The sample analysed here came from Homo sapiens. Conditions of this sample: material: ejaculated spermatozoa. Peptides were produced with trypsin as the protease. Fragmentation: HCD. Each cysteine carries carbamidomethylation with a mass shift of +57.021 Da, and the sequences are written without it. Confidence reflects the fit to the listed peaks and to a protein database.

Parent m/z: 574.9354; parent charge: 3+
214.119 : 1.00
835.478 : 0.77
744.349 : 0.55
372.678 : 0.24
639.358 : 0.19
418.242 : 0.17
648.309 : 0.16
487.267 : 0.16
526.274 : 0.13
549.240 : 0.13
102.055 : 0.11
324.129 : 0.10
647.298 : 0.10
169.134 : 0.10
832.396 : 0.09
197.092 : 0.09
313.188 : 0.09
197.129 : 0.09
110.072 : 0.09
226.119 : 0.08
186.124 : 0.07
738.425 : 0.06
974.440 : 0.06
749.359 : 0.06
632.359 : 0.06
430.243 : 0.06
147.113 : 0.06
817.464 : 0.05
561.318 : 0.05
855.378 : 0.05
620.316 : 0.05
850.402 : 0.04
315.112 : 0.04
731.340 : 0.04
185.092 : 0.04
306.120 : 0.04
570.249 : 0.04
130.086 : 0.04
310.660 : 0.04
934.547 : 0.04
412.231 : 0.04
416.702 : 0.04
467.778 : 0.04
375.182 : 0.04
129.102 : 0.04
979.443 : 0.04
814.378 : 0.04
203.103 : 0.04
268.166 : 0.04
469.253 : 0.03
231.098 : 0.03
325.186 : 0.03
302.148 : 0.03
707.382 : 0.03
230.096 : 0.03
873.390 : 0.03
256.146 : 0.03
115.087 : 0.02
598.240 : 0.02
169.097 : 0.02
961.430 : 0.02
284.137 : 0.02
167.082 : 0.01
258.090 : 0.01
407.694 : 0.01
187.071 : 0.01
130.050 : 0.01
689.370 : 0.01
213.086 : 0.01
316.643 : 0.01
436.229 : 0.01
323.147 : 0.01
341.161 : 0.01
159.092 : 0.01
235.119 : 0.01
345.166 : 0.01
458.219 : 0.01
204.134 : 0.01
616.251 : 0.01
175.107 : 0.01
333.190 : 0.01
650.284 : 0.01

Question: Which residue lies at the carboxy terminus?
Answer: K, lysine.

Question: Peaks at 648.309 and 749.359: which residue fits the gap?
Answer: The two peaks differ by 101.050; this matches threonine (T), residue mass 101.048.

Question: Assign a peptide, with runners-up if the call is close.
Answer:
1. GEHPQVTTEPCGPWK (99%)

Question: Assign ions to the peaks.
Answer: 102.055 -> imm(E) | 110.072 -> imm(H) | 129.102 -> y_1-H2O | 130.086 -> y_1-NH3 | 147.113 -> y_1 | 159.092 -> imm(W) | 187.071 -> b_2 | 306.120 -> b_3-H2O | 315.112 -> internal PCG | 324.129 -> b_3 | 325.186 -> internal PQV | 333.190 -> y_2 | 341.161 -> internal GPW | 372.678 -> y_6 2+ | 375.182 -> b_7 2+ | 412.231 -> y_3-H2O | 416.702 -> b_8-H2O 2+ | 430.243 -> y_3 | 469.253 -> y_4-H2O | 487.267 -> y_4 | 549.240 -> b_5 | 598.240 -> internal PCGPW | 620.316 -> a_6 | 647.298 -> y_5 | 648.309 -> b_6 | 731.340 -> b_7-H2O | 744.349 -> y_6 | 749.359 -> b_7 | 832.396 -> b_8-H2O | 850.402 -> b_8 | 855.378 -> y_7-H2O | 873.390 -> y_7 | 961.430 -> b_9-H2O | 974.440 -> y_8 | 979.443 -> b_9

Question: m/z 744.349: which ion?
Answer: Identity of m/z 744.349: y_6 - the last 6 residues (PCGPWK), charge 1+.